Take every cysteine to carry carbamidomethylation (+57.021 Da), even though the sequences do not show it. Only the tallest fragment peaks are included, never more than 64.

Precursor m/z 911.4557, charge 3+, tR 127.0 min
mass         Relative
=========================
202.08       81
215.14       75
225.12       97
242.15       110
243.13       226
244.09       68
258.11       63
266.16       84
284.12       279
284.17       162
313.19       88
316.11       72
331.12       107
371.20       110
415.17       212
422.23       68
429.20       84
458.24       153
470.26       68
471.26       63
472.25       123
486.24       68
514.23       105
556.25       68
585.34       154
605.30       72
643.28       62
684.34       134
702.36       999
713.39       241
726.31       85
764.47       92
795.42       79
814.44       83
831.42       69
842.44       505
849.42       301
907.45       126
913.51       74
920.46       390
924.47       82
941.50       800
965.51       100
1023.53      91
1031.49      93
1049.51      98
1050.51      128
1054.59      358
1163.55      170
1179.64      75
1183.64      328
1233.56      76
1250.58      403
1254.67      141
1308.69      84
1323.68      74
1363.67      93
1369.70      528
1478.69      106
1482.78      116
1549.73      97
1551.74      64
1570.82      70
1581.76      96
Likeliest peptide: SREVLQEVLEADLSNEAFPFSSHK
Reliability: almost certain
Mods: none; Elemental formula: C120H186N32O41; Monoisotopic mass: 2731.3453 Da; Precursor mass error: -0.0 ppm; Share of listed intensity explained: 82%; Cleavages seen: 19 of 23; Stretches of unproven order: S1-V4, H23-K24
Assigned peaks: y2 = 284.17 | y3 = 371.20 | y4 = 458.24 | y5 = 605.30 | y6 = 702.36 | y7 = 849.42 | y8 = 920.46 | y9 = 1049.51 | y10 = 1163.55 | y11 = 1250.58 | y12 = 1363.67 | y13 = 1478.69 | y14 = 1549.73 | b4 = 472.25 | b5 = 585.34 | b6 = 713.39 | b7 = 842.44 | b8 = 941.50 | b8(2+) = 471.26 | b9 = 1054.59 | b10 = 1183.64 | b11 = 1254.67 | b12 = 1369.70 | b13 = 1482.78 | y2-H2O = 266.16 | y6-H2O = 684.34 | y7-H2O = 831.42 | y9-H2O = 1031.49 | y11-NH3 = 1233.56 | b8-NH3 = 924.47 | a7 = 814.44 | a8 = 913.51 | internal SN = 202.08 | internal LE-CO = 215.14 | internal LE-H2O = 225.12 | internal LQ = 242.15 | internal LE = 243.13 | internal NE = 244.09 | internal QE = 258.11 | internal EAD = 316.11 | internal SNE = 331.12 | internal LEAD = 429.20 | internal EVLQ = 470.26 | internal PFSSH = 556.25 | y9 M+1 = 1050.51

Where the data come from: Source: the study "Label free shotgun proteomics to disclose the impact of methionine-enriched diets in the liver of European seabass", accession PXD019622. The sample was sourced from Dicentrarchus labrax. Digestion protease: trypsin. The measurements were made on Q Exactive.